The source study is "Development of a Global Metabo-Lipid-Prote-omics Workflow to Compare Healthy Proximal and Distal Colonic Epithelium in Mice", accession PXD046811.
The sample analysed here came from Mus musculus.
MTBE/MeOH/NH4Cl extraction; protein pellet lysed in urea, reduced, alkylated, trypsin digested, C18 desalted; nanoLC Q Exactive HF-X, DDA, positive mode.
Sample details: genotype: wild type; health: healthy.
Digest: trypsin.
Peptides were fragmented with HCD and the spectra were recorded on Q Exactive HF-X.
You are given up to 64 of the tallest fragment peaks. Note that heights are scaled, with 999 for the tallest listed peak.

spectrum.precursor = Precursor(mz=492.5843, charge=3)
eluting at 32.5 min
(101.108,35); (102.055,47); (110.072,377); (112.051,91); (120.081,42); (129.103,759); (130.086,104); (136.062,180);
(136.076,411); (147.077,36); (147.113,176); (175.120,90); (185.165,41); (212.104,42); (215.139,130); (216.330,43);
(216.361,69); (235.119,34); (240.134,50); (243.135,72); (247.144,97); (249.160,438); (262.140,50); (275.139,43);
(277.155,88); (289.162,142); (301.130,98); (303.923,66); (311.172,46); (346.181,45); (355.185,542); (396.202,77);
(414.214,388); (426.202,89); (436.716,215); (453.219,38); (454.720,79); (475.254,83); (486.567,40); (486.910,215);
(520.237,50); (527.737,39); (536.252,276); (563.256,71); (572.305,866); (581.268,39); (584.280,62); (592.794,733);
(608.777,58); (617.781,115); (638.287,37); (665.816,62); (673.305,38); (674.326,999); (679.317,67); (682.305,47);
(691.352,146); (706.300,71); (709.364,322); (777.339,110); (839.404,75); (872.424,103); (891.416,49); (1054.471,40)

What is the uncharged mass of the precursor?
With 1.00728 as the proton mass, (m/z − 1.00728) × 3 = 1474.731 Da.

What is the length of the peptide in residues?
11 amino acid residues.

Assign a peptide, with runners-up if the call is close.
KYIYGNRYENR
Posterior probability: 99%

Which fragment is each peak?
y1 +R at 175.120; y2 +N at 289.162; y4 +YE at 581.268; y7^2+ +GNR at 454.720; y8^2+ +Y at 536.252; y9^2+ +I at 592.794; y10^2+ +Y at 674.326; y4-H2O at 563.256; y8-NH3 at 1054.471; y8-NH3^2+ at 527.737; y9-NH3^2+ at 584.280; y10-NH3^2+ at 665.816; b2-NH3 at 275.139; a1 at 101.108; prec-NH3^3+ at 486.910; immonium E at 102.055; immonium Y at 136.076

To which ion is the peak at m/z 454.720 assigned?
The peak at m/z 454.720 is the ion y7^2+, which here means the last 7 residues (GNRYENR), charge 2+.

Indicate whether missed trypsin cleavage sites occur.
2, located after K1 and R7.

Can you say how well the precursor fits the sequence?
The computed m/z is 492.5845; the error is therefore -0.4 ppm.